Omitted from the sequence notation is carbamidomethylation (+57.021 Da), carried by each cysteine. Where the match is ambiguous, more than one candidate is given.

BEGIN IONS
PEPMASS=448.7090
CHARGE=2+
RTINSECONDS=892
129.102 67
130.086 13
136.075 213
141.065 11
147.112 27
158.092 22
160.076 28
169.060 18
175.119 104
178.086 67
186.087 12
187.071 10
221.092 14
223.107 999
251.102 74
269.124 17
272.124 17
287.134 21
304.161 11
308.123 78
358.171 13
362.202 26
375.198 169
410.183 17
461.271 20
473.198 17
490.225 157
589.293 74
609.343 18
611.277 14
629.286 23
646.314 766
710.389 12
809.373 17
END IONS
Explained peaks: 175.12 is y1+ +R, 304.16 is y2+ +E, 375.20 is y3+ +A, 490.23 is y4+ +D, 589.29 is y5+ +V, 646.31 is y6+ +G, 809.37 is y7+ +Y, 251.10 is b2+ +SY, 308.12 is b3+ +G, 158.09 is y1-NH3+, 287.13 is y2-NH3+, 358.17 is y3-NH3+, 473.20 is y4-NH3+, 629.29 is y6-NH3+, 223.11 is a2+, 187.07 is internal DA, 221.09 is internal YG, 272.12 is internal GVD, 136.08 is immonium Y
Best candidate: SYGVDAER, 99%
Modified residues: none; Calculated monoisotopic mass: 895.4036 Da; Matched intensity: 88%; Bond coverage: 7 of 7; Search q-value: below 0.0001; Precursor neutral mass: 895.403 Da; Residues the ladder does not order: none

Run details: Conditions of this sample: organism: Arabidopsis thaliana; strain: Col-0; material: purified chloroplasts from rosette leaves; time: about 9 weeks after sowing; medium: potting mix, short day (10 h light); extract: PreOmics iST lysis, S-trap tryptic digest. Digestion: trypsin. Spectra were recorded on Q Exactive HF using HCD fragmentation.